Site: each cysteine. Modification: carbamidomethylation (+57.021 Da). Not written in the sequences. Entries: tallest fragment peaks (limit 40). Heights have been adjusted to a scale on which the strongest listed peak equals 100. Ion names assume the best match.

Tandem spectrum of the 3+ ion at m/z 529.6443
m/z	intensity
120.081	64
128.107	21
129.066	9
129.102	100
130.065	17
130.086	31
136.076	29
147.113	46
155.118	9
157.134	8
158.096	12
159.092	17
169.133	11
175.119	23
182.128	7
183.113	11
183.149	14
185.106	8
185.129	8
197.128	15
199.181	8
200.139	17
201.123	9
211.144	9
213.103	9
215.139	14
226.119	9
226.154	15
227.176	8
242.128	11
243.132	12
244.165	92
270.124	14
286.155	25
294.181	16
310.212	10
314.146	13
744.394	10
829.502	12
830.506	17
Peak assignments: 120.081 [immonium F], 129.102 [y1-18], 130.086 [y1-17], 147.113 [y1], 294.181 [y2], 310.212 [y5^2], 830.506 [y7]
Interpretation: EGLKTVENPVIIFK, probability 0.90
PTMs: none | Calculated mass: 1585.9079 Da | Mass error: +2.0 ppm | Share of listed intensity explained: 36% | Protein: Methionine--tRNA ligase (metG, Q73NT9) | Organism: Treponema denticola | Order not shown by the fragments: E1-E7, N8-P9, V10-I12

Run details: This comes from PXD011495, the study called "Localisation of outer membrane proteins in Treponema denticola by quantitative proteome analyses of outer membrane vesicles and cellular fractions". The sample comes from Treponema denticola ATCC 35405. Sample details: strain: ATCC 35405. Enzymatic digestion was performed using trypsin. Run on Q Exactive.